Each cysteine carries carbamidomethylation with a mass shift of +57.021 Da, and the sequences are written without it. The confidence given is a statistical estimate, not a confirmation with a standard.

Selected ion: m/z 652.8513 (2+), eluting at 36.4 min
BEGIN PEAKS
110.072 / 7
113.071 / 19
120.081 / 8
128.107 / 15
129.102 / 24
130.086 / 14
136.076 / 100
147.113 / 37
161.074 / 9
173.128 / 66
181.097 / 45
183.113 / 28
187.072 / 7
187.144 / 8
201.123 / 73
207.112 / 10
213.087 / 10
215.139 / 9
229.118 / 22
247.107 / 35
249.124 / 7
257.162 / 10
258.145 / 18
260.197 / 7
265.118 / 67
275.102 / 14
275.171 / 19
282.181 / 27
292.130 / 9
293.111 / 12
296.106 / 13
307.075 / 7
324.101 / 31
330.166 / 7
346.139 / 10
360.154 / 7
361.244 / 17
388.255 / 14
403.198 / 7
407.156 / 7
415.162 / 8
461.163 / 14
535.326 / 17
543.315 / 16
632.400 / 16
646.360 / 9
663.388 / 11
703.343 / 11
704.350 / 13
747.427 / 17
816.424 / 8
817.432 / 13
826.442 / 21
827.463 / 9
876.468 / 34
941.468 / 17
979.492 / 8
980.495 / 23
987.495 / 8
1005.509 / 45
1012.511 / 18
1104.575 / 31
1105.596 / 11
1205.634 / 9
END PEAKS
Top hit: VTVEEDGTITIK, 0.99
PTMs: none | Calculated mass: 1303.6871 Da | Mass error: +0.7 ppm | Backbone bonds with an ion: 9 of 11 | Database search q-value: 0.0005 | Neutral mass: 1303.688 Da | Order not shown by the fragments: G7-I9
Peak labels: 129.102 [y1-H2O+], 130.086 [y1-NH3+], 147.113 [y1+], 173.128 [a2+], 183.113 [b2-H2O+], 201.123 [b2+], 260.197 [y2+], 282.181 [b3-H2O+], 330.166 [internal TVE], 361.244 [y3+], 632.400 [y6+], 747.427 [y7+], 876.468 [y8+], 987.495 [y9-H2O+], 1005.509 [y9+], 1104.575 [y10+], 1205.634 [y11+]

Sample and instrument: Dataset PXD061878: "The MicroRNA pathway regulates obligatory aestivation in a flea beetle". The sample was obtained from Psylliodes chrysocephalus. Sample conditions: material: whole body, adult females (pool of 4). The protease used was trypsin. Instrument used: Q Exactive. Fragmentation used: HCD.